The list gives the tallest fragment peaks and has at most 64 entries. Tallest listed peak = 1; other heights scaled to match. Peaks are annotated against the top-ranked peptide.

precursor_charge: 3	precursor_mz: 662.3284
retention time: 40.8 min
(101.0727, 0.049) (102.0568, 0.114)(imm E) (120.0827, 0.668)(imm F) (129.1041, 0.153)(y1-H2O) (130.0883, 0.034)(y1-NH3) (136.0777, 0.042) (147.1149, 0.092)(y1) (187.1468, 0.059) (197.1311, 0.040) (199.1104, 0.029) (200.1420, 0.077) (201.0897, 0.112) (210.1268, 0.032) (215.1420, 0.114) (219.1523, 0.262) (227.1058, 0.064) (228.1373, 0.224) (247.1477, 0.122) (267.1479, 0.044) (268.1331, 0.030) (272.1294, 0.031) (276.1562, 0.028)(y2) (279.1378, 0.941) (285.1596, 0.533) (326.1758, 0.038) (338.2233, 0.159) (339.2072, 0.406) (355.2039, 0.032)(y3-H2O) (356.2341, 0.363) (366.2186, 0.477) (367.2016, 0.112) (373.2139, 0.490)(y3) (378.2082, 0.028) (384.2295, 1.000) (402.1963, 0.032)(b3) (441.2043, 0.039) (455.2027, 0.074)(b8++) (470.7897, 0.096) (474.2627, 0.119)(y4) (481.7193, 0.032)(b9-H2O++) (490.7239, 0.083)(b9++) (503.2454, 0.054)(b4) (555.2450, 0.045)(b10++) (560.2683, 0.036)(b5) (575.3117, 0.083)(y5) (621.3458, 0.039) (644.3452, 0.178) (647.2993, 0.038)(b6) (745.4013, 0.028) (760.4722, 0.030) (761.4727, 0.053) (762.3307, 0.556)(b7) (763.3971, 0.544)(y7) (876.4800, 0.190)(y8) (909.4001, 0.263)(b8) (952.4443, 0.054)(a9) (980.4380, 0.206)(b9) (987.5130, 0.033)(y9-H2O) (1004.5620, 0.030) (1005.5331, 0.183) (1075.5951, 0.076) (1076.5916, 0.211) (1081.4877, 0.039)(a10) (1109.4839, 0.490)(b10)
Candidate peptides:
  RNMTGSDFAEITSTTPEK, probable
Modified residues: none | Calculated mass: 1983.9208 Da | Mass error: +21.4 ppm | Backbone bonds with an ion: 14 of 17 | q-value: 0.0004

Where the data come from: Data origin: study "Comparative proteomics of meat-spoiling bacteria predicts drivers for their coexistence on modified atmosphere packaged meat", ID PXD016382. Recorded for this sample: material: bacterial cells; medium: meat simulation medium; time: exponential growth phase. Peptides were generated by digestion with trypsin. MS2 spectra: HCD, acquired on Q Exactive HF-X.